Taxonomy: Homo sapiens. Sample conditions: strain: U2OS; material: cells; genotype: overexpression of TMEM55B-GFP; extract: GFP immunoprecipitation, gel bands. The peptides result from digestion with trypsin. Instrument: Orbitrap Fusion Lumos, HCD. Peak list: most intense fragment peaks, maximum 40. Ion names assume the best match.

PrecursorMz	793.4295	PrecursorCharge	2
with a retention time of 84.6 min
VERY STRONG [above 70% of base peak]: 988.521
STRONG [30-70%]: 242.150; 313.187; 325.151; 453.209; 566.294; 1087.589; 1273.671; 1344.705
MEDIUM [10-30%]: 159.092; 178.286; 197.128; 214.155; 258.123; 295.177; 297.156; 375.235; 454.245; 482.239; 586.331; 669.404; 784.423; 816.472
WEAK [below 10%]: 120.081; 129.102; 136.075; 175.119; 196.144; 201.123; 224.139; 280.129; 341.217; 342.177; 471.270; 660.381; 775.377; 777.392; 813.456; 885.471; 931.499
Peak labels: 175.119 -> y1+, 375.235 -> y3+, 660.381 -> y5+, 816.472 -> y7+, 931.499 -> y8+, 988.521 -> y9+, 1087.589 -> y10+, 1273.671 -> y11+, 1344.705 -> y12+, 242.150 -> b2+, 313.187 -> b3+, 224.139 -> b2-H2O+, 295.177 -> b3-H2O+, 482.239 -> b4-NH3+, 214.155 -> a2+, 784.423 -> precursor-H2O++, 201.123 -> SI internal, 258.123 -> AW internal, 159.092 -> Imm-W
Match: QLAWVGDGVWVSIR (99%)
Modifications: none; Elemental formula: C74H112N20O19; Calculated mass: 1584.8413 Da; Matched intensity: 63%; Backbone bonds with an ion: 9 of 13; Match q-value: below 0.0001; From protein: C-Jun-amino-terminal kinase-interacting protein 4 (SPAG9, O60271); Position in protein: 1094-1107; Organism: Homo sapiens; Stretches of unproven order: Q1-L2, G8-V9, W10-V11, S12-I13